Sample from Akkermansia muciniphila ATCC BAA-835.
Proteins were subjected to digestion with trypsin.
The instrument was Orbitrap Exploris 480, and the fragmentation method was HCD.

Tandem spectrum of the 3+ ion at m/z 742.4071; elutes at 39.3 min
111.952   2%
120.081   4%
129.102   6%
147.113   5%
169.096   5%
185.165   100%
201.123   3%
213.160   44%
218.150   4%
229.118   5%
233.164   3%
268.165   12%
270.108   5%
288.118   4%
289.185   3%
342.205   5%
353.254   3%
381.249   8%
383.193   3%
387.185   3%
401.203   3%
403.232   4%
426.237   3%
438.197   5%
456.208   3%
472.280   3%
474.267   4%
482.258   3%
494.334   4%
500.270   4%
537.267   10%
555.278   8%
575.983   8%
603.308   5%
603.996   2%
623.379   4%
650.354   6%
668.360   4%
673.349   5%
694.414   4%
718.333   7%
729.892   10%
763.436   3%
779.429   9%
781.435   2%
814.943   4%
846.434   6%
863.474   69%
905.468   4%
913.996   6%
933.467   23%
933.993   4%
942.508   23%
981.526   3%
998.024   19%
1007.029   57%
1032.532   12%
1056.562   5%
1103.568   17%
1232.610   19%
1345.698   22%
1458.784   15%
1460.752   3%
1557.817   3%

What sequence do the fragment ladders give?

The precursor at m/z 742.4071, charge 3+, has a neutral mass of 2224.199 Da.

The y series goes from the C-terminus, and its starting value is water plus a proton (19.018):
y1 147.113: +128.095 = K
y2 218.150: +71.037 = A
y3 289.185: +71.035 = A
y4 403.232: +114.047 = N
y5 474.267: +71.035 = A
y6 603.308: +129.041 = E
y7 718.333: +115.025 = D
y8 846.434: +128.101 = K
y9 933.467: +87.033 = S
y10 1032.532: +99.065 = V
y11 1103.568: +71.036 = A
y12 1232.610: +129.042 = E
y13 1345.698: +113.088 = L/I
y14 1458.784: +113.086 = L/I
From the final y ion to the whole peptide (MH+): 766.42 = an unresolved gap

We read the b series from the N-terminus, starting from a proton (1.007):
b2 213.160: +212.153 = maybe L/I + V; order not shown
b3 342.205: +129.045 = E
b5 500.270: +158.065 = maybe A + S, or G + T; order not shown
b7 668.360: +168.090 = maybe A + P; order not shown

Given the precursor mass, the b ion at 668.360 and the y ion at 1458.784 break bonds that are 99.07 apart: V

What the steps support is [gap 212.153]E[gap 158.065][gap 168.090]VLLEAVSKDEANAAK; they leave the rest open. Mass does not tell L from I, so L stands for either.

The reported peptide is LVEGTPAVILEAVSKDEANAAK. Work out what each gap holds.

212.153: LV, 212.152 by calculation
158.065: GT, 158.069 by calculation
168.090: PA, 168.090 by calculation
Its calculated mass is 2224.195 Da, and the precursor gives 2224.199.

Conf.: 0.99
Annotated peaks: {"y1-H2O": 129.102, "y1": 147.113, "internal PA": 169.096, "a2": 185.165, "y2-NH3": 201.123, "b2": 213.160, "y2": 218.150, "internal VE": 229.118, "internal PAV": 268.165, "internal EGT-H2O": 270.108, "internal EGT": 288.118, "y3": 289.185, "b3": 342.205, "internal PAVI": 381.249, "internal VEGT": 387.185, "y4": 403.232, "a5": 472.280, "y5": 474.267, "b5-H2O": 482.258, "internal PAVIL": 494.334, "b5": 500.270, "y6": 603.308, "internal PAVILE": 623.379, "b7-H2O": 650.354, "b7": 668.360, "y13 2+": 673.349, "y7": 718.333, "y14 2+": 729.892, "y15 2+": 779.429, "y16 2+": 814.943, "y8": 846.434, "y17 2+": 863.474, "y18 2+": 913.996, "y9": 933.467, "y19-NH3 2+": 933.993, "y19 2+": 942.508, "y20-H2O 2+": 998.024, "y20 2+": 1007.029, "y10": 1032.532, "y21 2+": 1056.562, "y11": 1103.568, "y12": 1232.610, "y13": 1345.698, "y14": 1458.784}